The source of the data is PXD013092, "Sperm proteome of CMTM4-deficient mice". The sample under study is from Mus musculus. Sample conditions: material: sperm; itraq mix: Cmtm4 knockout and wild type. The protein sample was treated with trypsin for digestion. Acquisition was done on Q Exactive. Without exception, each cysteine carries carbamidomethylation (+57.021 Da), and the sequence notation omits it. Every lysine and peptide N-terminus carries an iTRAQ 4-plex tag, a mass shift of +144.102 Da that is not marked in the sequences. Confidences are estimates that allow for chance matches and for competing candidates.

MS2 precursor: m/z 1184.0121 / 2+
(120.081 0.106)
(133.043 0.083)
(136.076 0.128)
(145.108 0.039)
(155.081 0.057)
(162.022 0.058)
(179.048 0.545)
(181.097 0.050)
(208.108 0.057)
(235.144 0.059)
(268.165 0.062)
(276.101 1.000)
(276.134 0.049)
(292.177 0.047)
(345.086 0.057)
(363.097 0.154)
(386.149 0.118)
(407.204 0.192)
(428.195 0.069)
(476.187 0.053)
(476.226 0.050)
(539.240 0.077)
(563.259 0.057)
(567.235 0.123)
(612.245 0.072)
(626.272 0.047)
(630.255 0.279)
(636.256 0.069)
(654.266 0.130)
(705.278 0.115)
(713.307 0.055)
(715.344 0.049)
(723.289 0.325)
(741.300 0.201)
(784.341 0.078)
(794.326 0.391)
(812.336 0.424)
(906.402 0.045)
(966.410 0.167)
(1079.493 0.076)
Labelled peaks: 179.048 is y1 +C, 276.101 is y2 +P, 292.177 is b1 +F, 407.204 is b2 +D, 567.235 is b3 +C, 654.266 is b4 +S, 741.300 is b5 +S, 812.336 is b6 +A, 966.410 is b8 +PG, 1079.493 is b9 +I, 386.149 is y3-18, 636.256 is b4-18, 723.289 is b5-18, 794.326 is b6-18, 539.240 is a3, 626.272 is a4, 713.307 is a5, 784.341 is a6, 155.081 is int PG, 268.165 is int PGI, 276.134 is int FQ, 345.086 is int DCS-18, 363.097 is int DCS, 428.195 is int PGIC, 630.255 is int PGICSD, 120.081 is imm(F), 133.043 is imm(C(cam)), 136.076 is imm(Y), 145.108 is tag ion
Proposed peptide: FDCSSAPGICSDLYVFQPC, 99%
PTMs: only the fixed ones
Molecular formula: C100[13C]3H151N24[15N]O33S3
Theoretical neutral mass: 2366.0139 Da
Backbone bonds with an ion: 10 of 18
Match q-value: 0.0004
From protein: DnaJ homolog subfamily C member 10 (Dnajc10, Q9DC23)
Protein positions: 401-419
Peptide ends: one end was not made by the enzyme
Residues the ladder does not order: P7-G8, C10-Q17